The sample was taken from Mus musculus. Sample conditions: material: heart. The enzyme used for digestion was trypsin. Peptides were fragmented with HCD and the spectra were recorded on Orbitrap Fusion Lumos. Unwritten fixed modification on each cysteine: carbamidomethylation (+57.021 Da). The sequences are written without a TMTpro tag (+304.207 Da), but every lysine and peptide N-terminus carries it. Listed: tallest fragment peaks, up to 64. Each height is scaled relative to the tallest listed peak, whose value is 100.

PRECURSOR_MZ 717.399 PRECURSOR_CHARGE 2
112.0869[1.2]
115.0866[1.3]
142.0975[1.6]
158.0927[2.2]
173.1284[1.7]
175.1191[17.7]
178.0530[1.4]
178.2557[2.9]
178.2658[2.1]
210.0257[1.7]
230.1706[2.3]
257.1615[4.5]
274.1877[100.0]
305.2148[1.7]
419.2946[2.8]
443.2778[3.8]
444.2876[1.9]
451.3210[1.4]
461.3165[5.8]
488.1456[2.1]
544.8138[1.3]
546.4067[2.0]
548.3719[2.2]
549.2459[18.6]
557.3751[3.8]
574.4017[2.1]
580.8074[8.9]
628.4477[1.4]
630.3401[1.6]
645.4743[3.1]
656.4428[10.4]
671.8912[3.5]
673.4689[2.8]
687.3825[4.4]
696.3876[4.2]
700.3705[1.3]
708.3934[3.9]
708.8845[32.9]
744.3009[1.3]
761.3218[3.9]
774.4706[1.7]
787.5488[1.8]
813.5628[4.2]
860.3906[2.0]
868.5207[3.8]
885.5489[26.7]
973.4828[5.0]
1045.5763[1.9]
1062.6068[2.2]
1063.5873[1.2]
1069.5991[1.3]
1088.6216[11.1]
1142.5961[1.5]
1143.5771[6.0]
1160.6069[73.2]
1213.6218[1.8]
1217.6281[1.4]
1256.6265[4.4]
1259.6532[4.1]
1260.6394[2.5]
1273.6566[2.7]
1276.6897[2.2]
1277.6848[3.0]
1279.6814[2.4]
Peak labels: {"y1 +R": 175.1191, "y2 +V": 274.1877, "y4 +CD": 549.2459, "y6 +PD": 761.3218, "y7 +V": 860.3906, "y8 +L": 973.4828, "b1 +R": 461.3165, "b2 +L": 574.4017, "b3 +V": 673.4689, "b5 +PD": 885.5489, "b5++": 443.2778, "b6 +C": 1045.5763, "b7 +D": 1160.6069, "b7++": 580.8074, "b8++ +V": 630.3401, "y1-NH3": 158.0927, "y2-NH3": 257.1615, "y6-NH3": 744.3009, "b2-NH3": 557.3751, "b3-NH3": 656.4428, "b5-NH3": 868.5207, "b7-H2O": 1142.5961, "b7-NH3": 1143.5771, "a2": 546.4067, "a3": 645.4743, "precursor-H2O++": 708.3934, "precursor-NH3++": 708.8845, "PDCD internal": 488.1456, "immonium R-NH3": 112.0869, "intact tag": 305.2148}
Best hit: RLVPDCDVR, 0.99
Formula: C54[13C]7H105N17[15N]2O18S
Calculated mass: 1432.7781 Da
Matched intensity: 80%
Cleavages seen: 7 of 8
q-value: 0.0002
Protein: Hexokinase-2 (Hk2, O08528)
Taxon: Mus musculus